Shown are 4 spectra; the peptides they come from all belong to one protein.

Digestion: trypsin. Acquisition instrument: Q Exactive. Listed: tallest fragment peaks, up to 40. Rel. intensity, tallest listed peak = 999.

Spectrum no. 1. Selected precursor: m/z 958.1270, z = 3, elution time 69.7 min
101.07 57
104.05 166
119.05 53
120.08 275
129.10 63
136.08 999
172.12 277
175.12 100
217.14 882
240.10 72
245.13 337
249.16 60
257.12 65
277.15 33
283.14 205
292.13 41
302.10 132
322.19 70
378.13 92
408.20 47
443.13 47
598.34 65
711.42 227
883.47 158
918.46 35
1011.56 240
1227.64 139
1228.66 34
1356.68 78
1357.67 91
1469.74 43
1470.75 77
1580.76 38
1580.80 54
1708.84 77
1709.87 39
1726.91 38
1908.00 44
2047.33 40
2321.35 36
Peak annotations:
- 175.12: y1 +R
- 322.19: y2 +F
- 598.34: y4 +YI
- 711.42: y5 +I
- 883.47: y7 +GD
- 1011.56: y8 +K
- 1227.64: y10 +TD
- 1356.68: y11 +E
- 245.13: b2 +ML
- 408.20: b3 +Y
- 1580.80: y13-NH3
- 1708.84: y14-NH3
- 918.46: y15-H2O 2+
- 217.14: a2
- 249.16: int LY-CO
- 257.12: int QQ
- 277.15: int LY
- 292.13: int YQ
- 302.10: int DDA
- 378.13: int FDD
- 101.07: imm. Q
- 104.05: imm. M
- 120.08: imm. F
- 136.08: imm. Y
Interpretation: MLYFDDAYQQQLETDKGDIYIFR
Conf.: very strong

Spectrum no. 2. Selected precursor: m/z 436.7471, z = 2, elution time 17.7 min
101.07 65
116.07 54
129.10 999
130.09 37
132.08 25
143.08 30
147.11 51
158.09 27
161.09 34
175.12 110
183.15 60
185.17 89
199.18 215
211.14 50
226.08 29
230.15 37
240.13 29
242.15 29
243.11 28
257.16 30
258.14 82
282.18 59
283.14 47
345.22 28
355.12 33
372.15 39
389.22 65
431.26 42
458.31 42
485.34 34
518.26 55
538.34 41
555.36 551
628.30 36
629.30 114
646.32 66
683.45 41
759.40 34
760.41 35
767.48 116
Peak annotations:
- 147.11: y1 +K
- 389.22: y3 +NQ
- 518.26: y4 +E
- 646.32: y5 +Q
- 759.40: y6 +L
- 129.10: y1-H2O
- 130.09: y1-NH3
- 257.16: y2-H2O
- 258.14: y2-NH3
- 628.30: y5-H2O
- 629.30: y5-NH3
- 199.18: a2
- 372.15: int QEN
- 101.07: imm. Q
Interpretation: LLQENQK
Conf.: very strong
Probably co-isolated: STKPLAVR, charge 2, m/z 436.27; its peaks: y1 175.12, y3 345.22, y4 458.31, y5 555.36, y6 683.45

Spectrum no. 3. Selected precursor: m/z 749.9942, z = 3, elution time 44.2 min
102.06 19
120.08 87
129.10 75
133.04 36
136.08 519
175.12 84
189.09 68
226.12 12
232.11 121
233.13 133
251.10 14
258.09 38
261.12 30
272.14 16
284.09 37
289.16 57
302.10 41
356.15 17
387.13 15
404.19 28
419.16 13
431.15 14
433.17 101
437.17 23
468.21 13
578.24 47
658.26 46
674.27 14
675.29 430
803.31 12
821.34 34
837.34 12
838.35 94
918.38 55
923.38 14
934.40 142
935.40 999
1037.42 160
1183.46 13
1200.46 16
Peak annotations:
- 175.12: y1 +R
- 289.16: y2 +N
- 578.24: y4 +C[Carbamidomethyl]E
- 675.29: y5 +P
- 838.35: y6 +Y
- 935.40: y7 +P
- 468.21: y7 2+
- 923.38: b8
- 1037.42: b9 +N
- 272.14: y2-NH3
- 658.26: y5-NH3
- 918.38: y7-NH3
- 934.40: y15-NH3 2+
- 433.17: b4-H2O
- 1183.46: b10-NH3
- 189.09: a2
- 233.13: int PY-CO
- 258.09: int PC[Carbamidomethyl]
- 261.12: int PY
- 387.13: int PC[Carbamidomethyl]E
- 102.06: imm. E
- 120.08: imm. F
- 133.04: imm. C(cam)
- 136.08: imm. Y
Interpretation: SEFSNKDDNYLPYPC[Carbamidomethyl]ENR
Conf.: very strong

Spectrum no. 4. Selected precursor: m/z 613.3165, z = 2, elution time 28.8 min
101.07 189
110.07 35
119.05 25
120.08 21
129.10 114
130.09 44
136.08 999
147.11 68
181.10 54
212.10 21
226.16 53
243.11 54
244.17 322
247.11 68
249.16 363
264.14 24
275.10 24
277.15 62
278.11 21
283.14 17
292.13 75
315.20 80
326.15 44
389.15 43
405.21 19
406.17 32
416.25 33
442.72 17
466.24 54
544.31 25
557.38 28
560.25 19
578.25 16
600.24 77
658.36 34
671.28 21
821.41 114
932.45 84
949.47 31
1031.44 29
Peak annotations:
- 147.11: y1 +K
- 244.17: y2 +P
- 315.20: y3 +A
- 416.25: y4 +T
- 544.31: y5 +Q
- 658.36: y6 +N
- 821.41: y7 +Y
- 949.47: y8 +Q
- 277.15: b2 +LY
- 405.21: b3 +Q
- 129.10: y1-H2O
- 130.09: y1-NH3
- 226.16: y2-H2O
- 932.45: y8-NH3
- 466.24: y8-H2O 2+
- 249.16: a2
- 243.11: int NQ
- 264.14: int YQ-CO
- 278.11: int YN
- 292.13: int YQ
- 406.17: int QYN
- 101.07: imm. Q
- 136.08: imm. Y
Interpretation: LYQYNQTAPK
Conf.: very strong

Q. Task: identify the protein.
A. Erythromycin esterase family protein (FUT82_07720, A0A0B7GVQ1, Treponema phagedenis).

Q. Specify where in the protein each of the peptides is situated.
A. LYQYNQTAPK (143-152), LLQENQK (218-224), SEFSNKDDNYLPYPCENR (324-341), MLYFDDAYQQQLETDKGDIYIFR (342-364).

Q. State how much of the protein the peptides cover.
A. 58 of 411 amino acid residues (14%).